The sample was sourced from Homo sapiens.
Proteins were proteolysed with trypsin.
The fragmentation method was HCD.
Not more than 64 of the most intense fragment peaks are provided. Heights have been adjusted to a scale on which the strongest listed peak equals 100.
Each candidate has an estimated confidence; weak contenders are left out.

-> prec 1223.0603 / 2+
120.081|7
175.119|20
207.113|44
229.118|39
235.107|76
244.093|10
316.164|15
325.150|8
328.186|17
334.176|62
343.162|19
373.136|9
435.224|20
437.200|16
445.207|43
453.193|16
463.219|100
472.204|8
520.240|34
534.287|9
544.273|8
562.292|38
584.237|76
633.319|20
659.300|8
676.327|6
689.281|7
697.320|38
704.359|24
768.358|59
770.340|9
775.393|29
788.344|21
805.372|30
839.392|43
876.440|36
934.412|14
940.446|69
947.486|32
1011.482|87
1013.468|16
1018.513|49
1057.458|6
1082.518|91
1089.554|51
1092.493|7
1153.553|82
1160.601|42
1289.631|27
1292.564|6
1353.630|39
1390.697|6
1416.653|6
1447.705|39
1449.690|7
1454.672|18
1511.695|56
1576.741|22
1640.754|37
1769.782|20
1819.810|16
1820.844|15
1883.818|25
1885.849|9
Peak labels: {"y1 +R": 175.119, "y3 +MM[Oxidation]": 453.193, "y4 +M": 584.237, "y5 +I": 697.320, "y6 +A": 768.358, "y7 +A": 839.392, "y8 +T": 940.446, "y9 +A": 1011.482, "y10 +A": 1082.518, "y11 +A": 1153.553, "y13 +EA": 1353.630, "y14 +T": 1454.672, "y15 +G": 1511.695, "y16 +E": 1640.754, "y17 +E": 1769.782, "y18 +N": 1883.818, "b2 +SF": 235.107, "b3 +V": 334.176, "b4 +E": 463.219, "b5 +V": 562.292, "b6 +N": 676.327, "b7 +E": 805.372, "b8 +E": 934.412, "b10 +GT": 1092.493, "b12 +EA": 1292.564, "y4-CH4SO": 520.240, "y5-CH4SO": 633.319, "y6-CH4SO": 704.359, "y7-CH4SO": 775.393, "y8-CH4SO": 876.440, "y9-CH4SO": 947.486, "y10-CH4SO": 1018.513, "y11-CH4SO": 1089.554, "y13-CH4SO": 1289.631, "y15-CH4SO": 1447.705, "y16-CH4SO": 1576.741, "b3-H2O": 316.164, "b4-H2O": 445.207, "b5-H2O": 544.273, "b6-NH3": 659.300, "b7-NH3": 788.344, "b14-H2O": 1416.653, "a2": 207.113, "a4": 435.224, "internal-VE": 229.118, "internal-NE": 244.093, "internal-EVN-H2O": 325.150, "internal-VEV": 328.186, "internal-EVN": 343.162, "internal-NEE": 373.136, "internal-EVNE": 472.204, "imm F": 120.081}
Match: SFVEVNEEGTEAAAATAAIMMM[Oxidation]R
Assignment confidence: 0.40
Next best: SFVEVNEEGTEAAAATAAIMM[Oxidation]MR [0.30]; SFVEVNEEGTEAAAATAAIM[Oxidation]MMR [0.30]
Same sequence; the site is what is uncertain.
Protein: Serpin B6 (SERPINB6, P35237)
Protein positions: 319-341